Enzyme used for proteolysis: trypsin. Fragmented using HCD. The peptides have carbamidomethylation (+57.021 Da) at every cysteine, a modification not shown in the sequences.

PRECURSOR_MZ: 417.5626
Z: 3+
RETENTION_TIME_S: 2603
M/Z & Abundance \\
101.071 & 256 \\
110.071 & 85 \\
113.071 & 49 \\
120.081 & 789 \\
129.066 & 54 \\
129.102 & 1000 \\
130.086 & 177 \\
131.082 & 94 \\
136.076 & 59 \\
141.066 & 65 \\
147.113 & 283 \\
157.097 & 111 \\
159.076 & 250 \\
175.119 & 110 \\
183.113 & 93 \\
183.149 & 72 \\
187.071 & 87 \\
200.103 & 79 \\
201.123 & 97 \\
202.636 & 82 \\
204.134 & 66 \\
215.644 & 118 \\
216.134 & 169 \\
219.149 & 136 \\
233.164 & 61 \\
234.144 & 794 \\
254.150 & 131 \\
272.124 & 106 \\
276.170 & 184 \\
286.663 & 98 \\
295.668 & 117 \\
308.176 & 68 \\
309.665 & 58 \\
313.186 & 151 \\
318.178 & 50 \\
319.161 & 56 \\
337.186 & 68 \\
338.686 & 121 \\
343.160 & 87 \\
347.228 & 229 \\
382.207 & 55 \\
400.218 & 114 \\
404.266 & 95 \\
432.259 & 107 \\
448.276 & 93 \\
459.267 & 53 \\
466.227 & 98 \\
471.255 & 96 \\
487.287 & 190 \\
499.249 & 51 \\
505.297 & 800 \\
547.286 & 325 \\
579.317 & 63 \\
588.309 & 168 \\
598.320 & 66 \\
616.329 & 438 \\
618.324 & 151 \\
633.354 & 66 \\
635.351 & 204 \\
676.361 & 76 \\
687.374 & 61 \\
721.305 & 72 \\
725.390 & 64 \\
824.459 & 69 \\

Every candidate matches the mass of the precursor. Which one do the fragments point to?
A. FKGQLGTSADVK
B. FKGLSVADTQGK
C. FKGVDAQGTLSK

FKGVDAQGTLSK, listed as C. Match counts for b and y ions: 2 for A, 3 for B and 11 for C.

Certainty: 0.99
Explained peaks: 147.113 (y1), 234.144 (y2), 347.228 (y3), 448.276 (y4), 505.297 (y5), 633.354 (y6), 276.170 (b2), 432.259 (b4), 547.286 (b5), 618.324 (b6), 309.665 (b6 2+), 129.102 (y1-H2O), 130.086 (y1-NH3), 216.134 (y2-H2O), 487.287 (y5-H2O), 616.329 (y6-NH3), 308.176 (y6-H2O 2+), 404.266 (a4), 131.082 (internal GT-CO), 141.066 (internal GT-H2O), 157.097 (internal GV), 159.076 (internal GT), 183.113 (internal LS-H2O), 187.071 (internal DA), 200.103 (internal AQ), 201.123 (internal LS), 272.124 (internal GVD), 343.160 (internal GVDA), 400.218 (internal KGVD), 101.071 (imm Q), 120.081 (imm F)